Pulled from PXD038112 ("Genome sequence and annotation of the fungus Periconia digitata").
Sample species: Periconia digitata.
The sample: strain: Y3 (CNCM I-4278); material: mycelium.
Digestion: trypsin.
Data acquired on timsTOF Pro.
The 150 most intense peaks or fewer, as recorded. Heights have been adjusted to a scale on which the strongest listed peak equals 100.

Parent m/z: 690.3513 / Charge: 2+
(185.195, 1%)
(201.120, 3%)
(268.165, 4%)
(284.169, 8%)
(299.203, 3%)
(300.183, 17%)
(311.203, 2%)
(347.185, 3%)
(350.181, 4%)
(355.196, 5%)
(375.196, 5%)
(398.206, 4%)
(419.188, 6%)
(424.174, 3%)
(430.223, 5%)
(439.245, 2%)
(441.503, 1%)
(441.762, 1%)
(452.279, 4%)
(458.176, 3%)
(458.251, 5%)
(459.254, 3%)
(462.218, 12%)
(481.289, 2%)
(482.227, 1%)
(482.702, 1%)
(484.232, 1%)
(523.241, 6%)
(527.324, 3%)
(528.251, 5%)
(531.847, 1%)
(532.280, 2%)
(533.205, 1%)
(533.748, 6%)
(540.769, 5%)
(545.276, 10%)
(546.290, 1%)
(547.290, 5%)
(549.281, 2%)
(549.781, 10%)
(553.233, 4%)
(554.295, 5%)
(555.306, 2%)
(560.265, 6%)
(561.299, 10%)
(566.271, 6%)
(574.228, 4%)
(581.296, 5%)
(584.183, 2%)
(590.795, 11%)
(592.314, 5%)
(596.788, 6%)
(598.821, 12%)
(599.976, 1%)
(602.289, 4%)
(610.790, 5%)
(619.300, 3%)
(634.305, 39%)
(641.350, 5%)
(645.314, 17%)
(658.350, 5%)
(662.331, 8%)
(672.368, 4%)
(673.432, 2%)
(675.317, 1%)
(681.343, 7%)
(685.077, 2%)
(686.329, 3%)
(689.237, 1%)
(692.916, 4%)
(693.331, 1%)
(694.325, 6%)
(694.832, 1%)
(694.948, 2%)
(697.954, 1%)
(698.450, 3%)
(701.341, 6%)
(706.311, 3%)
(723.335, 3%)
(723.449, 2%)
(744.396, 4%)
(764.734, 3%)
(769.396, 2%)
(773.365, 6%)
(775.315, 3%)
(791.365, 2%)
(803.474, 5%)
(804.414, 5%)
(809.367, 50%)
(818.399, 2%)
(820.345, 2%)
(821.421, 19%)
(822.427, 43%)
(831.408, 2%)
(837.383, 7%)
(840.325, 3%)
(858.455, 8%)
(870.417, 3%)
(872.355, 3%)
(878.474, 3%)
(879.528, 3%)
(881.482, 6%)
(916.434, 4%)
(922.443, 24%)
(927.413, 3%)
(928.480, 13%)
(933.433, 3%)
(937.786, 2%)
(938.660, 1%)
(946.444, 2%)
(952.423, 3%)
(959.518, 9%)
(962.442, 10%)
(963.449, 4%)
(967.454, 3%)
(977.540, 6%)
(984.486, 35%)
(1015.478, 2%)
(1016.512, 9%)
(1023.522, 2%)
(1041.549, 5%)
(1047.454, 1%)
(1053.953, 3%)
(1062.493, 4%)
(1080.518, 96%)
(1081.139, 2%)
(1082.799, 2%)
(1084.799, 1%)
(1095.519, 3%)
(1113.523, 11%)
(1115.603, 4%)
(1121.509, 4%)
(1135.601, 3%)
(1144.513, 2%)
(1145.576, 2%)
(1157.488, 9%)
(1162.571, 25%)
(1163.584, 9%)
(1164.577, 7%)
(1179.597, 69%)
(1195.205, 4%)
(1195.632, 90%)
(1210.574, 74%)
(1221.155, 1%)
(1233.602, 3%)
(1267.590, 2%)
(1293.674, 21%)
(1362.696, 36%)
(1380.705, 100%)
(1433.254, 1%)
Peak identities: b2 at 201.120 | y3 at 347.185 | b5 at 458.251 | b5 iso1 at 459.254 | y4 at 462.218 | y10^2 at 540.769 | y5 at 561.299 | y11-H2O^2 at 581.296 | y6-NH3 at 645.314 | y6 at 662.331 | precursor-H2O^2 at 681.343 | y7-H2O at 791.365 | y7 at 809.367 | y8-CH4SO at 858.455 | y8 at 922.443 | y10-H2O at 1062.493 | y10 at 1080.518 | b11 at 1162.571 | b11 iso1 at 1163.584 | b11 iso2 at 1164.577 | y11 at 1179.597 | b12 at 1233.602
Peptide: SLVGTIM(ox)TVDEAK
Confidence: near certain
Next best: none in contention
Mods: oxidation on M7 | Formula: C58H102N14O22S | Monoisotopic mass: 1378.7014 Da | Precursor mass error: -9.7 ppm | Matched intensity: 29% | Bond coverage: 10 of 12 | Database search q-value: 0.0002 | Protein: quinol--cytochrome-c reductase (PDIGIT_LOCUS14914, A0A9W4UUI3) | Position in protein: 126-138